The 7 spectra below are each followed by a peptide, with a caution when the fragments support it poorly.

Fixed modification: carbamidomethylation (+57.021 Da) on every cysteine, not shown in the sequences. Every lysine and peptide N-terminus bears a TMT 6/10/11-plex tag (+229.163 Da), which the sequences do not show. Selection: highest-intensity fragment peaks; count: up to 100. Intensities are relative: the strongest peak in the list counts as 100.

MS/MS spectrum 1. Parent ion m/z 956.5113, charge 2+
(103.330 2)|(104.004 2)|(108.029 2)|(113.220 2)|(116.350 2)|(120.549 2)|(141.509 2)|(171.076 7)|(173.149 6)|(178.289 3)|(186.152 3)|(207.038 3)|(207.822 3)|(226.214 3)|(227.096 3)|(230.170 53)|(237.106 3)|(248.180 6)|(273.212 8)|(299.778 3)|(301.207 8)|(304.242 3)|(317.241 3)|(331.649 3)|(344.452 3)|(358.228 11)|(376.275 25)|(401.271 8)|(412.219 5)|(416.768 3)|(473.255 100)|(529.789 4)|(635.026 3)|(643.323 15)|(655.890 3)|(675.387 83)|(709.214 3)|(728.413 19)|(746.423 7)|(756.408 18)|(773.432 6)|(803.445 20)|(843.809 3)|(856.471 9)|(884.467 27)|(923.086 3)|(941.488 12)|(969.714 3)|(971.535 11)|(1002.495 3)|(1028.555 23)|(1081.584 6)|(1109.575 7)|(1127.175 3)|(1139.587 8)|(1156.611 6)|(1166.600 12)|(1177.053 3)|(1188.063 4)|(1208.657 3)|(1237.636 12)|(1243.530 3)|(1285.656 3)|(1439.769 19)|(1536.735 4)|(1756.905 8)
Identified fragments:
mz,ion
376.275,y1 +K
675.387,y4 +P[Oxidation]GE
746.423,y5 +A
803.445,y6 +G
971.535,y8 +PA
1028.555,y9 +G
1156.611,y10 +Q
1439.769,y13 +P[Oxidation]GL
301.207,b1 +A
358.228,b2 +G
473.255,b3 +D
643.323,b5 +P[Oxidation]G
756.408,b6 +L
884.467,b7 +Q
941.488,b8 +G
1109.575,b10 +PA
1166.600,b11 +G
1237.636,b12 +A
1536.735,b15 +P[Oxidation]GE
728.413,y5-H2O
856.471,y7-H2O
1139.587,y10-NH3
273.212,a1
1081.584,a10
171.076,internal P[Oxidation]G
412.219,internal P[Oxidation]GLQ
230.170,cleaved tag
What it could be:
* AGDP[Oxidation]GLQGPAGAP[Oxidation]GEK | 75%
Precursor neutral mass: 1911.008 Da

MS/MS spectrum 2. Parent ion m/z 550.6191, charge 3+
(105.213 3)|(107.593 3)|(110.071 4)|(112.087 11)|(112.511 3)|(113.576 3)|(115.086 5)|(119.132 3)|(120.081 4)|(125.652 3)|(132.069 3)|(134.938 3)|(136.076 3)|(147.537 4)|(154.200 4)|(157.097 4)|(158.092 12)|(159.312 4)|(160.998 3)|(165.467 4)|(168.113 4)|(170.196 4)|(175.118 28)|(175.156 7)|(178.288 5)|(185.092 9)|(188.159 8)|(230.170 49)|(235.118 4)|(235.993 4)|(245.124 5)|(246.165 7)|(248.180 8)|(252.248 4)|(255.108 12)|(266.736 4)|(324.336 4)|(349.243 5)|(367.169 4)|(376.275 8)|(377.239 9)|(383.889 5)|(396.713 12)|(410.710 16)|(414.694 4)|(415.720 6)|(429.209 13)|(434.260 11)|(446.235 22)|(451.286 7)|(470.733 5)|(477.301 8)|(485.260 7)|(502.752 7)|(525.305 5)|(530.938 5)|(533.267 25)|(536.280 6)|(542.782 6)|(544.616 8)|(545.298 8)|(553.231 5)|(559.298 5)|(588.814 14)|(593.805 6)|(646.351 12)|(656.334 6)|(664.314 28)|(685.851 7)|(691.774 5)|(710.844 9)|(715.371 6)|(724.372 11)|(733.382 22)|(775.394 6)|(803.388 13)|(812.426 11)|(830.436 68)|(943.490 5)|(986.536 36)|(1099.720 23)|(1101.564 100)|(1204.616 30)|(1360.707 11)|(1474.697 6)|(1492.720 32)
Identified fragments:
mz,ion
175.118,y1 +R
446.235,y4 +PSS
533.267,y5 +S
646.351,y6 +L
733.382,y7 +S
830.436,y8 +P
415.720,y8(2+)
986.536,y9 +R
1101.564,y10 +D
377.239,b1 +F
434.260,b2 +G
664.314,b4 +DD
410.710,b5(2+) +R
502.752,b7(2+) +PS
559.298,b8(2+) +L
1204.616,b9 +S
158.092,y1-NH3
245.124,y2-NH3
429.209,y4-NH3
715.371,y7-H2O
812.426,y8-H2O
485.260,y9-NH3(2+)
803.388,b5-NH3
593.805,b9-H2O(2+)
685.851,b11-H2O(2+)
349.243,a1
544.616,precursor-H2O(3+)
157.097,internal PS-CO
185.092,internal PS
112.087,immonium R-NH3
120.081,immonium F
230.170,cleaved tag
What it could be:
* FGDDRPSLSPSSR | 99%
Precursor neutral mass: 1648.835 Da

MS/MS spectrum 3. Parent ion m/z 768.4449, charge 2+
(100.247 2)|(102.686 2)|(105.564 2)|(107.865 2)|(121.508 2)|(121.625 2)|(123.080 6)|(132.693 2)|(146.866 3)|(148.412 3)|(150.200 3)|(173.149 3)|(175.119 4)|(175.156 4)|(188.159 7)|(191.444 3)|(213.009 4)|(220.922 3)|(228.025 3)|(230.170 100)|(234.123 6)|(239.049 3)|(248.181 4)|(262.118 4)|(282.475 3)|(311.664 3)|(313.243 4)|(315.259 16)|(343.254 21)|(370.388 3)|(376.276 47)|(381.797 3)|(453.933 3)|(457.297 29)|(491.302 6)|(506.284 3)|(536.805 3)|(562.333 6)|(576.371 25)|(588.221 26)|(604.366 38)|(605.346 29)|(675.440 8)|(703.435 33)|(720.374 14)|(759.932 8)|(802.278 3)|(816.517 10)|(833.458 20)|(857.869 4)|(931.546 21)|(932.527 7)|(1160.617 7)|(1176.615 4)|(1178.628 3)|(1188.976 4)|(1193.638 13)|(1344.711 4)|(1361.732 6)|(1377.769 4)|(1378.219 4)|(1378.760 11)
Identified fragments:
mz,ion
376.276,y1 +K
491.302,y2 +N[Deamidated]
605.346,y3 +N
720.374,y4 +D
833.458,y5 +I
932.527,y6 +V
1193.638,y8 +NF
343.254,b1 +I
457.297,b2 +N
604.366,b3 +F
703.435,b4 +V
816.517,b5 +I
931.546,b6 +D
1160.617,b8 +NN[Deamidated]
1176.615,y8-NH3
315.259,a1
576.371,a3
675.440,a4
759.932,precursor-NH3(2+)
234.123,internal NF-CO
262.118,internal NF
230.170,cleaved tag
What it could be:
* INFVIDNN[Deamidated]K | 99%
Precursor neutral mass: 1534.875 Da

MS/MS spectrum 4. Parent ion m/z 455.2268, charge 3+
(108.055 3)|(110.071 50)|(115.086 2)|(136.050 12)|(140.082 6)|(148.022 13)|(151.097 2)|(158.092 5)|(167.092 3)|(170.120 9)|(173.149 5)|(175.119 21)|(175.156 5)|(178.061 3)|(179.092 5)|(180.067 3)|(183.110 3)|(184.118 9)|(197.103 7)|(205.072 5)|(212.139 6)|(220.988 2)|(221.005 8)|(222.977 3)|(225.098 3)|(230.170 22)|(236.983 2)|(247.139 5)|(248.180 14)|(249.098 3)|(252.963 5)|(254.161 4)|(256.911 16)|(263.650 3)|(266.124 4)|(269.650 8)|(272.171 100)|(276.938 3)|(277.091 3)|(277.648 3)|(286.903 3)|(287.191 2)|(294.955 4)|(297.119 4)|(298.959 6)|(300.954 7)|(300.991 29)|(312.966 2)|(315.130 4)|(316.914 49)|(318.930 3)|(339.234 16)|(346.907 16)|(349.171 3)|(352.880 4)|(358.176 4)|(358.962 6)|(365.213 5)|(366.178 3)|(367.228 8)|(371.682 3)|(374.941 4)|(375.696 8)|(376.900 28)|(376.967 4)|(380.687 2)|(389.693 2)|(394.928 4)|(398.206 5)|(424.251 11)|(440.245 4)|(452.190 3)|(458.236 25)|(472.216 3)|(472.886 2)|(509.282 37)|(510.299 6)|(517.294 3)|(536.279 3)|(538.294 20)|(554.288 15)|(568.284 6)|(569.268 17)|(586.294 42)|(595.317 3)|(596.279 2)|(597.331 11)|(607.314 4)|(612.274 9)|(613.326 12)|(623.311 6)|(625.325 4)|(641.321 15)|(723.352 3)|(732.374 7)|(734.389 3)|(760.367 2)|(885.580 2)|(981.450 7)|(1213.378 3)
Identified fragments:
mz,ion
175.119,y1 +R
272.171,y2 +P
458.236,y4 +GE
586.294,y5 +Q
723.352,y6 +H
981.450,y9 +GNS
440.245,b2 +H[Oxidation]G
554.288,b3 +N
277.648,b3(2+)
641.321,b4 +S
389.693,b5(2+) +H
158.092,y1-NH3
254.161,y2-H2O
568.284,y5-H2O
569.268,y5-NH3
536.279,b3-H2O
623.311,b4-H2O
760.367,b5-H2O
380.687,b5-H2O(2+)
613.326,a4
297.119,internal QGE-H2O
315.130,internal QGE
452.190,internal HQGE
110.071,immonium H
230.170,cleaved tag
What it could be:
* H[Oxidation]GNSHQGEPR | 65%
Precursor neutral mass: 1362.659 Da

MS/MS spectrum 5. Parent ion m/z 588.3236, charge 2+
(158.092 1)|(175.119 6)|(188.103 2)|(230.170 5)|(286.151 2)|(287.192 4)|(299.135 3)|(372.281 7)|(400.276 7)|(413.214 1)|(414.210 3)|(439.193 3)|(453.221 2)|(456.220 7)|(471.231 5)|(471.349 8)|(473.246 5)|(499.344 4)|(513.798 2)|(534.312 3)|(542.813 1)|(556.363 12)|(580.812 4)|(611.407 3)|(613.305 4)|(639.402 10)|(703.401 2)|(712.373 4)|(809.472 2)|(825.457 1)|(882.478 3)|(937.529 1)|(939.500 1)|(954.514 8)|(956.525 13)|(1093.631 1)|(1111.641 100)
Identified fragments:
mz,ion
175.119,y1 +R
473.246,y4 +P[Oxidation]GQ
287.192,b1 +G
400.276,b2 +I
499.344,b3 +V
556.363,b4 +G
703.401,b5 +M[Oxidation]
158.092,y1-NH3
286.151,y2-NH3
456.220,y4-NH3
613.305,y6-CH4SO
712.373,y7-CH4SO
825.457,y8-CH4SO
639.402,b5-CH4SO
809.472,b7-CH4SO
937.529,b8-CH4SO
372.281,a2
471.349,a3
299.135,internal P[Oxidation]GQ
230.170,cleaved tag
What it could be:
* GIVGM[Oxidation]P[Oxidation]GQR | 75%
Precursor neutral mass: 1174.633 Da

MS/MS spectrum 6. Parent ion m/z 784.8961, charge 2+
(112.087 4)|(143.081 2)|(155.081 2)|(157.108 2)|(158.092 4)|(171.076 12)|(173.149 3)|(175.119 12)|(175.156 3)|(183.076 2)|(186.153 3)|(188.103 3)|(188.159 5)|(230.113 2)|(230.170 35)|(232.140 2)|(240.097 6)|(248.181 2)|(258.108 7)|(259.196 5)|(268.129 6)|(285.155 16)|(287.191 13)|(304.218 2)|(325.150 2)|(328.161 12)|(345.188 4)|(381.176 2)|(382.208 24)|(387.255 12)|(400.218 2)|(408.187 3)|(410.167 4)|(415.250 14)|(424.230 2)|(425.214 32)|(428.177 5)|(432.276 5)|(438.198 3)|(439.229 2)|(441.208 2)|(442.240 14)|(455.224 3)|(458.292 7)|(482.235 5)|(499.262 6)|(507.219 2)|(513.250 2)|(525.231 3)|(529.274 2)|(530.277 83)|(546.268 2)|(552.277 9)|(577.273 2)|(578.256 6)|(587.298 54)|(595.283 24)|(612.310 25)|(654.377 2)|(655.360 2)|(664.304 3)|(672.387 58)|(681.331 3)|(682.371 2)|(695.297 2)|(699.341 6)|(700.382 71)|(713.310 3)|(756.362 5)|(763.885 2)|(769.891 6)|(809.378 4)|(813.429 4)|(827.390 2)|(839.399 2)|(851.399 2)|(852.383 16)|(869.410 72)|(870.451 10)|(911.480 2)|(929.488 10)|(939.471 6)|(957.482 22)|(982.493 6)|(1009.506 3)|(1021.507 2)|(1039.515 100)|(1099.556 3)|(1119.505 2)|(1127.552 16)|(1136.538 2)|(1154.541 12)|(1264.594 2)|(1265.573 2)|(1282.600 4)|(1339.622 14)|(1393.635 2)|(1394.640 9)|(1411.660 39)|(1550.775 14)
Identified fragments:
mz,ion
175.119,y1 +R
232.140,y2 +G
345.188,y3 +P[Oxidation]
442.240,y4 +P
499.262,y5 +G
612.310,y6 +P[Oxidation]
699.341,y7 +S
756.362,y8 +G
869.410,y9 +P[Oxidation]
982.493,y10 +I
1039.515,y11 +G
1154.541,y12 +D
1282.600,y13 +Q
287.191,b1 +G
415.250,b2 +Q
530.277,b3 +D
587.298,b4 +G
700.382,b5 +I
813.429,b6 +P[Oxidation]
870.451,b7 +G
957.482,b8 +S
1127.552,b10 +P[Oxidation]G
157.108,y1-H2O
158.092,y1-NH3
328.161,y3-NH3
424.230,y4-H2O
425.214,y4-NH3
482.235,y5-NH3
595.283,y6-NH3
681.331,y7-H2O
851.399,y9-H2O
852.383,y9-NH3
1021.507,y11-H2O
1136.538,y12-H2O
1264.594,y13-H2O
1265.573,y13-NH3
513.250,b3-NH3
682.371,b5-H2O
939.471,b8-H2O
259.196,a1
387.255,a2
672.387,a5
929.488,a8
1099.556,a10
143.081,internal P[Oxidation]G-CO
155.081,internal GP
171.076,internal P[Oxidation]G
240.097,internal P[Oxidation]GS-H2O
258.108,internal P[Oxidation]GS
268.129,internal P[Oxidation]GP
325.150,internal GPP[Oxidation]G
381.176,internal P[Oxidation]GPP[Oxidation]
428.177,internal P[Oxidation]GSP[Oxidation]G
438.198,internal P[Oxidation]GPP[Oxidation]G
525.231,internal P[Oxidation]GSP[Oxidation]GP
112.087,immonium R-NH3
230.170,cleaved tag
What it could be:
* GQDGIP[Oxidation]GSP[Oxidation]GPP[Oxidation]GR | 90%
Precursor neutral mass: 1567.778 Da

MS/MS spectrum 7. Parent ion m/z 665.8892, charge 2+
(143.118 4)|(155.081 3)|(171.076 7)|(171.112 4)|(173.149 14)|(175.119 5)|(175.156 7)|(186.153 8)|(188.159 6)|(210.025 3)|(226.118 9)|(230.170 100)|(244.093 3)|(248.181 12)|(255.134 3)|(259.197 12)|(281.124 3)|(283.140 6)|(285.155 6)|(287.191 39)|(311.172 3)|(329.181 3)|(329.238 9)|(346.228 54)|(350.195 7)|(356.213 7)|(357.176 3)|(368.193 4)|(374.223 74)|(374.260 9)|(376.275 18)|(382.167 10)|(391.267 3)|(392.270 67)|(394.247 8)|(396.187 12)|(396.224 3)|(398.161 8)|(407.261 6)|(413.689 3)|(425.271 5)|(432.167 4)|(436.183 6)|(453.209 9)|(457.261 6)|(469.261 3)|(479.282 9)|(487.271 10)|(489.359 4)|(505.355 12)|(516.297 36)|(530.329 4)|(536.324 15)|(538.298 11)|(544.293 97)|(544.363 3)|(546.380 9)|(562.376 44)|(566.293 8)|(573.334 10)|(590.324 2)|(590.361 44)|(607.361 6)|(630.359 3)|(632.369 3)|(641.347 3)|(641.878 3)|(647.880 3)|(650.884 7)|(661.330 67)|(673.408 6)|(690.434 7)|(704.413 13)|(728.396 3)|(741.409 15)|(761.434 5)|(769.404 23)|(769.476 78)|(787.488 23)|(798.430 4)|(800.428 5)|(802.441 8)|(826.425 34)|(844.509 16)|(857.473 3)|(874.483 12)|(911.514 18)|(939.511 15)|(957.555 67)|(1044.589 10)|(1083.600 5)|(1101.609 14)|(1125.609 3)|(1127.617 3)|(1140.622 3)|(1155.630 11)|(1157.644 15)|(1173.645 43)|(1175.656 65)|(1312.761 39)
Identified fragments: no ion series assigned
What it could be: none found
Precursor neutral mass: 1329.764 Da

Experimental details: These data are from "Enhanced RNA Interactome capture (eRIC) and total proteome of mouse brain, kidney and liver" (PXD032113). This one is from Mus musculus. Proteolysis: trypsin. The instrument was Orbitrap Fusion Lumos.